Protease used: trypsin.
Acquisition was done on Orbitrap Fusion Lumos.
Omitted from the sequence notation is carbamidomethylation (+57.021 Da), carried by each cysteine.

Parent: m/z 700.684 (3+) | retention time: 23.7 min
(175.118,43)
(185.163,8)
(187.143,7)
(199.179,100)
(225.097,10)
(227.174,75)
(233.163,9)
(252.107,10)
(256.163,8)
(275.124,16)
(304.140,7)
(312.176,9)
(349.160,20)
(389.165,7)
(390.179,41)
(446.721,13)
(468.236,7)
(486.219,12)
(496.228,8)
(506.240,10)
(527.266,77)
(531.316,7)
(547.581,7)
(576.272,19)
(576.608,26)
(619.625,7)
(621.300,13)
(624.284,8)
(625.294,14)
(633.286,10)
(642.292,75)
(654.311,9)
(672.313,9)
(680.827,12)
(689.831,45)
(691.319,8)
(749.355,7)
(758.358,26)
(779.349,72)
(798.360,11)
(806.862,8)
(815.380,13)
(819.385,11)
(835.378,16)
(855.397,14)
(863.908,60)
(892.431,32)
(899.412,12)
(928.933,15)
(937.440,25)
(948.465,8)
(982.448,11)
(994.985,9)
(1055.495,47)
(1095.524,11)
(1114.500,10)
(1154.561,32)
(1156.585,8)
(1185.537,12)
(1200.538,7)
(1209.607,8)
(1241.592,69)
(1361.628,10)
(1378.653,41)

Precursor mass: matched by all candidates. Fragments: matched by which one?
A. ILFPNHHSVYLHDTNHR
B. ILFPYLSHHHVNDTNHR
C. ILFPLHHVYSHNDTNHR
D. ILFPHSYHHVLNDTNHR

A. In terms of matched b and y ions, the counts are 19 for A, 9 for B, 8 for C and 8 for D.

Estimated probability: 99%
Peaks accounted for:
ion	m/z
a2	199.179
y4	527.266
y5	642.292
b2	227.174
y6	779.349
y10	1241.592
y14++	863.908
y8	1055.495
y11++	689.831
y1	175.118
y6++	390.179
y11	1378.653
y9	1154.561
y7	892.431
y12++	758.358
y14+++ isotope	576.608
y15++	937.440
internal-PNH	349.160
y14+++	576.272
internal-HH	275.124
y15-NH3++	928.933
y15+++	625.294
y14-NH3++	855.397
y10++	621.300
y7++	446.721
y13++	815.380
y11-H2O++	680.827
internal-PNHH	486.219
y11-NH3	1361.628
internal-HS	225.097
internal-NH	252.107
y2	312.176
internal-PNHHSV	672.313
y5-H2O	624.284
y13-NH3++	806.862
internal-FPNH	496.228
internal-NHH	389.165
y12-H2O++	749.355